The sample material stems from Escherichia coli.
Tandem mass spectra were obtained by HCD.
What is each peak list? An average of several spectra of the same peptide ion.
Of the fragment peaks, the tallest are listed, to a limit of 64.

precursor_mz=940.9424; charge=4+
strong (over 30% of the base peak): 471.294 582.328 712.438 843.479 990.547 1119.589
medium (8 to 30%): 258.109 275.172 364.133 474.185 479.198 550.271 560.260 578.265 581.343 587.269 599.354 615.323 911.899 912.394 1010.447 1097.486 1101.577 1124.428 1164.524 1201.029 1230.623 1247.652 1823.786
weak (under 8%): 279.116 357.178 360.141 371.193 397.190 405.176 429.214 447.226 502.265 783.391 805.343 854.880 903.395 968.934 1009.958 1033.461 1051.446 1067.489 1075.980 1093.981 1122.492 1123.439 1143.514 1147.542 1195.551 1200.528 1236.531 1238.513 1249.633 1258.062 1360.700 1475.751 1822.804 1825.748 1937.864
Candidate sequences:
#1 YSMPVPMMNIIN[+0.9840]GGEHADNNVDIQEFMIQPVGAK (prob. 0.70)
#2 YSMPVPMMNIINGGEHADN[+0.9840]NVDIQEFMIQPVGAK (prob. 0.10)
#3 YSMPVPMMNIINGGEHADNN[+0.9840]VDIQEFMIQPVGAK (prob. 0.10)
Same sequence; the site is what is uncertain.
Protein: Enolase (eno, P0A6P9)
Labelled peaks for the first candidate:
m/z 275.172: y3
m/z 471.294: y5
m/z 599.354: y6
m/z 712.438: y7
m/z 843.479: y8
m/z 990.547: y9
m/z 1119.589: y10
m/z 1247.652: y11
m/z 1475.751: y13
m/z 479.198: b4
m/z 578.265: b5
m/z 1051.446: b9
m/z 1164.524: b10
m/z 1093.981: b20^2
m/z 1143.514: b21^2
m/z 1201.029: b22^2
m/z 582.328: y6-NH3
m/z 1101.577: y10-H2O
m/z 1230.623: y11-NH3
m/z 615.323: y11-H2O^2
m/z 364.133: b3-H2O
m/z 560.260: b5-H2O
m/z 550.271: a5
m/z 258.109: int. QE
m/z 279.116: int. FM
m/z 357.178: int. DIQ
m/z 360.141: int. PMM
m/z 371.193: int. IQE
m/z 405.176: int. QEF
m/z 474.185: int. PMMN
m/z 587.269: int. PMMNI